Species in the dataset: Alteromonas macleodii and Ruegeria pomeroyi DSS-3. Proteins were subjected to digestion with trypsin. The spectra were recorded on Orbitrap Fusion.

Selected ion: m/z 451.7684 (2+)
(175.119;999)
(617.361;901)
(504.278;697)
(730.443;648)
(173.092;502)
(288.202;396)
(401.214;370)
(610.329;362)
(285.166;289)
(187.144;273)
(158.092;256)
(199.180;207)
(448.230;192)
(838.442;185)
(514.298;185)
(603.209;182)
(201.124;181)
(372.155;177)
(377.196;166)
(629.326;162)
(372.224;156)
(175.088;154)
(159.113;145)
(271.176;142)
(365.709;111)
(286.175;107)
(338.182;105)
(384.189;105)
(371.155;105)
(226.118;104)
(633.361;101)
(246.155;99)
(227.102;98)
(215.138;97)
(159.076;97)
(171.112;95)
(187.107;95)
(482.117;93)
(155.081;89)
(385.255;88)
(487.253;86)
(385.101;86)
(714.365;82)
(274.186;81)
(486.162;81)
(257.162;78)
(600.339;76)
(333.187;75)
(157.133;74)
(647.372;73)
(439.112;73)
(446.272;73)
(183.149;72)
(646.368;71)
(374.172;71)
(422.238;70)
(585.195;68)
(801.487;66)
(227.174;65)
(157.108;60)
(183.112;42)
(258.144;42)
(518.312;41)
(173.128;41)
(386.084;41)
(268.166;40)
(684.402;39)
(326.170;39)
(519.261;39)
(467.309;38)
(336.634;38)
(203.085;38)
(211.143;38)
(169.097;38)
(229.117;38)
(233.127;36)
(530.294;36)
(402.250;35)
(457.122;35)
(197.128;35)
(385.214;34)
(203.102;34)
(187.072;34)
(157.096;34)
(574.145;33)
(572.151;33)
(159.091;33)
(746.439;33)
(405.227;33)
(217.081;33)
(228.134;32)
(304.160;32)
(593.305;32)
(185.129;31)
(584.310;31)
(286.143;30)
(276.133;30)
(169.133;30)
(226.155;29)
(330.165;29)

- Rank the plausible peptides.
  TAILSELR, probability 0.99

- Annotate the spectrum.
    175.119 y1
  288.202 y2
  504.278 y4
  617.361 y5
  730.443 y6
  801.487 y7
  173.092 b2
  286.175 b3
  157.108 y1-H2O
  158.092 y1-NH3
  271.176 y2-NH3
  487.253 y4-NH3
  600.339 y5-NH3
  155.081 b2-H2O
  268.166 b3-H2O
  157.133 int. AI-CO
  173.128 int. LS-CO
  183.112 int. LS-H2O
  185.129 int. AI
  199.180 int. IL-CO
  201.124 int. LS
  217.081 int. SE
  227.174 int. IL
  330.165 int. LSE

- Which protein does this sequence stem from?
  Uncharacterized protein (SPO1046, Q5LUK8, Ruegeria pomeroyi), residues 155 to 162.

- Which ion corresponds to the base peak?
  m/z 175.119 is y1: the last residue (R), charge 1+.